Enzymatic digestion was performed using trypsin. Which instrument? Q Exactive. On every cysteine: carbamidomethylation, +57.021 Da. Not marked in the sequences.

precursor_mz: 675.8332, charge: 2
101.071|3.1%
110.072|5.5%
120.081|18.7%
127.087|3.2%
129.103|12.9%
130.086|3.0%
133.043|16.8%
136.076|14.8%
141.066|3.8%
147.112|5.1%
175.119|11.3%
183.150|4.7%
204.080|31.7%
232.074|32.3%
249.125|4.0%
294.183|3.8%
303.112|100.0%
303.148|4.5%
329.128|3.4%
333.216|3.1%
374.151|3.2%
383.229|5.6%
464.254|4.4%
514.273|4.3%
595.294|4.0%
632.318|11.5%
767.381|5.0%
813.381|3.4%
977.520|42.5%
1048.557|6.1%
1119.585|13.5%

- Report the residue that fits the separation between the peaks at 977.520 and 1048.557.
  gap=71.037; residue=alanine (A); residue mass=71.037

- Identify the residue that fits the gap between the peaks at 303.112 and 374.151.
  For a gap of 71.039, the match is alanine (A), with residue mass 71.037.

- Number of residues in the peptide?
  Number of residues: 13.

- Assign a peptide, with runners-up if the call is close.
  #1 CAAAPLTAMMSVK [99%]

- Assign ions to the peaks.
  y1 (147.112); y3 (333.216); y4 (464.254); y5 (595.294); y7 (767.381); y9 (977.520); y10 (1048.557); y11 (1119.585); b2 (232.074); b3 (303.112); b4 (374.151); y1-H2O (129.103); y1-NH3 (130.086); a1 (133.043); a2 (204.080); internal APLT (383.229); internal PLTAM (514.273)

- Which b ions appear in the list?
  b2, b3 and b4.

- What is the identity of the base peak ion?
  m/z 303.112 is b3: the first 3 residues (CAA), charge 1+.

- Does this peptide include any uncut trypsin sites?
  Zero.

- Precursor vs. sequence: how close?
  Computed m/z 675.8326, giving +1.0 ppm error.